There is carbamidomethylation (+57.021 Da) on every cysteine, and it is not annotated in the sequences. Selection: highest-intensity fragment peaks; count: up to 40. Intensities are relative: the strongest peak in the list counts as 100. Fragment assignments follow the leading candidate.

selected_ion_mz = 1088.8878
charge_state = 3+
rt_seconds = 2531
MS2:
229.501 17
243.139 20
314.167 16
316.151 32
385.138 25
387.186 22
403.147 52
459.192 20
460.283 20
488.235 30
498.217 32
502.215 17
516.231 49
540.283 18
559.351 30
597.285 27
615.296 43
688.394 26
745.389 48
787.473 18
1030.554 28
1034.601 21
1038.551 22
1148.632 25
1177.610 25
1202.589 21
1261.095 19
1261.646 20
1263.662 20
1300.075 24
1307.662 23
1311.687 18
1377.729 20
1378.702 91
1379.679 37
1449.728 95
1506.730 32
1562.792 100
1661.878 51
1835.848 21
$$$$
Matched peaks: 460.283 (y4); 559.351 (y5 +V); 1034.601 (y9); 1148.632 (y10 +N); 1263.662 (y11 +D); 1378.702 (y12 +D); 1449.728 (y13 +A); 1562.792 (y14 +L); 1661.878 (y15 +V); 316.151 (int SDI); 387.186 (int GTEV); 403.147 (int EASD)
Proposed sequence: AM[Oxidation]GINGTEVAKEASDIVLADDNFNTIVEAIK - good
Mods: oxidation on M2
Elemental formula: C140H230N36O51S
Monoisotopic mass: 3263.6231 Da
Precursor error: +5.6 ppm
Explained intensity: 44%
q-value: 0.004
Specificity: one end was not made by the enzyme

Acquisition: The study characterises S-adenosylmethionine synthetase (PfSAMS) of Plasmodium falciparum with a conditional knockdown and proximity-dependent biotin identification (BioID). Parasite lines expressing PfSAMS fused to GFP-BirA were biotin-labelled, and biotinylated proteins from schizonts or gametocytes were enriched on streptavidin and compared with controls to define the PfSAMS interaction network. Sample details: organism: Plasmodium falciparum; strain: NF54; extract: streptavidin pull-down of biotinylated proteins; method: nanoLC-MS/MS Orbitrap Exploris 480 DDA positive mode. Protease: trypsin. Tandem mass spectra were obtained by HCD.